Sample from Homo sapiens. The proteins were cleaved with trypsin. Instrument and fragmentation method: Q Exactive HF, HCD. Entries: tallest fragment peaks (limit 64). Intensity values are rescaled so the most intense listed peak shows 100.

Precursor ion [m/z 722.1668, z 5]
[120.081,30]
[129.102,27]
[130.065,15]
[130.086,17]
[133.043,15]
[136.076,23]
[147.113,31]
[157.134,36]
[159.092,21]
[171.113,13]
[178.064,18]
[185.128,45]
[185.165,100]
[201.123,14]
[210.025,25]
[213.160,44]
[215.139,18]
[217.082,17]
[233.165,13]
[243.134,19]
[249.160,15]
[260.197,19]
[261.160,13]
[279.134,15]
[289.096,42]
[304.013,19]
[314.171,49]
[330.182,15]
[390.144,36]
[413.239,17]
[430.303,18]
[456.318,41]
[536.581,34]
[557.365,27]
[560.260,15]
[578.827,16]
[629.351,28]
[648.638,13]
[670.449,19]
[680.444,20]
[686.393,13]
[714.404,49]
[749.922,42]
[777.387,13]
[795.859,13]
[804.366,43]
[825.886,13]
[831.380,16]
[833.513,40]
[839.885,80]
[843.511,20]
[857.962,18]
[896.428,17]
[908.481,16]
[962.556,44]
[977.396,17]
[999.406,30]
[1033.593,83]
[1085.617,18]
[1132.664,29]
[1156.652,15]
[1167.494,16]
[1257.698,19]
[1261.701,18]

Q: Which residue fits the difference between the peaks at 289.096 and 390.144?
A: The two peaks differ by 101.048; this matches threonine (T), residue mass 101.048.

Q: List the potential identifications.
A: C[+57.0215]QTPTDLHAHFLADALTSEAGLTANQYHLGLLK, 99%

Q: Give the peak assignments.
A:
m/z 839.885: b(15)^2+
m/z 714.404: y(13)^2+
m/z 185.128: int LA
m/z 804.366: b(14)^2+
m/z 749.922: y(14)^2+
m/z 289.096: b(2)
m/z 157.134: int LA-28
m/z 390.144: b(3)
m/z 536.581: b(14)^3+
m/z 147.113: y(1)
m/z 120.081: imm F
m/z 629.351: y(11)^2+
m/z 129.102: y(1)-18
m/z 136.076: imm Y
m/z 680.444: y(6)
m/z 843.511: y(7)
m/z 260.197: y(2)
m/z 1257.698: y(11)
m/z 430.303: y(4)
m/z 1085.617: y(9)
m/z 857.962: y(16)^2+
m/z 215.139: int LT
m/z 217.082: int TD
m/z 130.086: y(1)-17
m/z 896.428: b(16)^2+
m/z 831.380: b(15)-17^2+
m/z 908.481: y(17)^2+
m/z 578.827: y(10)^2+
m/z 560.260: b(15)^3+
m/z 1156.652: y(10)
m/z 133.043: a(1)
m/z 233.165: int FL-28
m/z 261.160: int FL
m/z 171.113: int GL
m/z 795.859: b(14)-17^2+

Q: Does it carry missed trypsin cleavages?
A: Zero missed sites.

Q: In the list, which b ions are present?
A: b2, b3, b14, b15 and b16.